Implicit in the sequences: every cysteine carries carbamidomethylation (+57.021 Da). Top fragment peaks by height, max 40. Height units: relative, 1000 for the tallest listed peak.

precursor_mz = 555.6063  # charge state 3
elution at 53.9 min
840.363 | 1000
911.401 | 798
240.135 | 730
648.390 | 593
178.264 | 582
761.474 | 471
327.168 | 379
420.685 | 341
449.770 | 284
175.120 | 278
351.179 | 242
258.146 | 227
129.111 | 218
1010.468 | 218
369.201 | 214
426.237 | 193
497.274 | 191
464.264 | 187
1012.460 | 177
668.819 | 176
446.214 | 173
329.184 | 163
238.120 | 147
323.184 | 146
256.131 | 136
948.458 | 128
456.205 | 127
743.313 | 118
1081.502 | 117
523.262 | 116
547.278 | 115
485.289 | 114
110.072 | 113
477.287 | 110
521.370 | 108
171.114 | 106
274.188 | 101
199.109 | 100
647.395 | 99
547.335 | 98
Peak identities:
- 175.120: y1 +R
- 369.201: y3 +HG
- 743.313: y7
- 840.363: y8 +P
- 420.685: y8^2
- 911.401: y9 +A
- 456.205: y9^2
- 1010.468: y10 +V
- 1081.502: y11 +A
- 668.819: y14^2 +PSA
- 258.146: b3 +GSL
- 329.184: b4 +A
- 426.237: b5 +P
- 240.135: b3-H2O
- 171.114: AV internal
- 238.120: APS-H2O internal
- 256.131: APS internal
- 327.168: APSA internal
- 497.274: PSAAVA internal
- 110.072: immonium H
Likeliest peptide: GSLAPSAAVAPSGDDHGR
Estimated confidence: high
Lower-ranked matches: -
Mods: none; Mass error: +3.4 ppm; Explained intensity: 58%; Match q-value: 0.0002; Protein's organism: Rhizobium etli; Neutral mass: 1663.797 Da; Stretches of unproven order: G1-L3, S6-A7, S12-D15, H16-G17

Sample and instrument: organism=Rhizobium etli CFN 42. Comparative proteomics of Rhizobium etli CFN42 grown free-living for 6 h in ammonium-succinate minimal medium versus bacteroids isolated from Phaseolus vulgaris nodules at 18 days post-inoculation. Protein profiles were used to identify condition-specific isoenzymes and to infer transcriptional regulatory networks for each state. Recorded for this sample: strain: CFN42; material: bacteroids from root nodules; setting: symbiosis with Phaseolus vulgaris; time: 18 days post-inoculation. Enzyme used for proteolysis: trypsin. Instrument: LTQ, HCD.